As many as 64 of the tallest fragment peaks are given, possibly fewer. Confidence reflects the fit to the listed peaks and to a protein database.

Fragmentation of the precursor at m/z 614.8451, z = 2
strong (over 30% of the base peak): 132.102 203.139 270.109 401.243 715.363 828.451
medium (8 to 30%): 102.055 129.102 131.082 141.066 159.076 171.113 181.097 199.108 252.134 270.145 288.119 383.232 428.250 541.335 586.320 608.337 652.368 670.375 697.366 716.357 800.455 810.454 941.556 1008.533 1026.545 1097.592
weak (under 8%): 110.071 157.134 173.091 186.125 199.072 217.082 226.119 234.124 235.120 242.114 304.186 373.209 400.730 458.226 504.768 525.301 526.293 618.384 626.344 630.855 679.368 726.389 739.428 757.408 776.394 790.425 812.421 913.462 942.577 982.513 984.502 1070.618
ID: ASELGKEIPTAL
Assignment confidence: very high, 99%
PTMs: none
Theoretical neutral mass: 1227.6711 Da
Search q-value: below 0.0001
Protein: Acetolactate synthase (Amuc_1650, B2UM25)
Identified fragments: immonium E (102.055), a2 (131.082), y1 (132.102), b2-18 (141.066), b2 (159.076), int. LG (171.113), int. TA (173.091), int. PT-18 (181.097), int. GK (186.125), int. SE-18 (199.072), int. PT (199.108), y2 (203.139), int. SE (217.082), int. PTA-18 (252.134), b3-18 (270.109), int. PTA (270.145), b3 (288.119), y3 (304.186), y4-18 (383.232), y4 (401.243), int. ELGK (428.250), b5 (458.226), b10-18(2+) (504.768), b6 (586.320), b7 (715.363), a8 (800.455), b8 (828.451), y9 (941.556), b10-18 (1008.533), b10 (1026.545), y10 (1070.618), b11 (1097.592)

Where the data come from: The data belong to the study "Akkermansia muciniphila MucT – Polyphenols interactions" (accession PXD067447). Organism: Akkermansia muciniphila ATCC BAA-835. Cell pellets lysed by sonication in Tris buffer, proteins reduced, alkylated and trypsin digested; peptides analysed by nanoLC-MS/MS on an nLC1000 with an Orbitrap Exploris 480. Sample conditions: strain: MucT (ATCC BAA-835); material: cells; medium: basal medium; treatment: vehicle control; time: 21 h. Peptides were generated by digestion with trypsin. Run on Orbitrap Exploris 480, fragmented with HCD.